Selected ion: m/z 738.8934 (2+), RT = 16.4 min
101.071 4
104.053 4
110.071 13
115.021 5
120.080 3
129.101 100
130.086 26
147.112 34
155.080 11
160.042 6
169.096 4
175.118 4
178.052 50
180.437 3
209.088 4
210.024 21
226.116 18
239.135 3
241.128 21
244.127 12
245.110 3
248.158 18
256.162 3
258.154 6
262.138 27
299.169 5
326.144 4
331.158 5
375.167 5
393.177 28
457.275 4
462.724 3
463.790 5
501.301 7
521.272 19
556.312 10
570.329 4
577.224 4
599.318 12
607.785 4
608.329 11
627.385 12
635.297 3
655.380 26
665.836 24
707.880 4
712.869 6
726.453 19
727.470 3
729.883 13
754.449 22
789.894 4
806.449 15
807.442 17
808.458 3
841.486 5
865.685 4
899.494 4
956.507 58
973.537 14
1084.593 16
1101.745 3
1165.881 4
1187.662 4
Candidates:
- TRQGLVVSDKMDK 0.99
Modified residues: none
Molecular formula: C61H109N19O21S
Calculated mass: 1475.7766 Da
Error: -3.0 ppm
Matched intensity: 64%
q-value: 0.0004
Organism: Streptomyces coelicolor
Peak assignments: immonium Q (101.071); immonium M (104.053); y1-H2O+ (129.101); y1-NH3+ (130.086); y1+ (147.112); b2-NH3+ (241.128); y2-H2O+ (244.127); y2-NH3+ (245.110); b2+ (258.154); y2+ (262.138); internal-QGL (299.169); internal-SDK (331.158); y3-H2O+ (375.167); y3+ (393.177); y4+ (521.272); b5+ (556.312); b11-H2O++ (599.318); b11++ (608.329); a6+ (627.385); b6+ (655.380); b12++ (665.836); a7+ (726.453); p-H2O++ (729.883); b7+ (754.449); b8+ (841.486); b9+ (956.507); b10+ (1084.593)

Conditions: Sample: Streptomyces coelicolor A3(2). Experimental condition: strain: A3(2); material: 70S ribosome fraction; genotype: wblC deletion mutant; treatment: tetracycline; dose: 0.25 µg/ml; time: 2 h. Proteolytic enzyme: trypsin. Peptides were fragmented with HCD and the spectra were recorded on Q Exactive.